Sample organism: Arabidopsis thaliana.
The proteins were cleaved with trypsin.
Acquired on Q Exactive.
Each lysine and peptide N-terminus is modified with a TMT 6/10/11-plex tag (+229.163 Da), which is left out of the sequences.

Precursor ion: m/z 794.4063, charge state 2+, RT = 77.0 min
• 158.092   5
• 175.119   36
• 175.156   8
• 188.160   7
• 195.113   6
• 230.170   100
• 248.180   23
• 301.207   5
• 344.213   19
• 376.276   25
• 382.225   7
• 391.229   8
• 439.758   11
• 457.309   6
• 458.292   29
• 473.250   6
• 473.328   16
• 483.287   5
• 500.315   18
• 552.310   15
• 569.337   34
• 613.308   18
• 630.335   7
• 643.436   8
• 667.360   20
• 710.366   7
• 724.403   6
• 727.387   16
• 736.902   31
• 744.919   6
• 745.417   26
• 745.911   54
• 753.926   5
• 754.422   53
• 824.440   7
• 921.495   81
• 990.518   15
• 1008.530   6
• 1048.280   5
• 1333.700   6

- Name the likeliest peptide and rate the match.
  1) NRS(+79.97)PPPPPGGFR 0.99

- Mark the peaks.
  y1-NH3 (158.092); y1 (175.119); tag ion (230.170); b1 (344.213); b2-NH3 (483.287); b2 (500.315); b3-H3PO4 (569.337); y6-NH3 (613.308); y6 (630.335); y7-NH3 (710.366); y7 (727.387); p-H3PO4++ (745.417); y8 (824.440); y9 (921.495); y10-H3PO4 (990.518)

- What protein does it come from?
  Dentin sialophosphoprotein-like protein (At5g52530, Q9FGR1), residues 672 to 683 (not unique: other genes encoding it, 4).

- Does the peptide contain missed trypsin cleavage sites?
  1: after R2.

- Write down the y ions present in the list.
  y1, y6, y7, y8 and y9.

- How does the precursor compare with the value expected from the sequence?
  The error is +3.7 ppm, given a calculated m/z of 794.4034.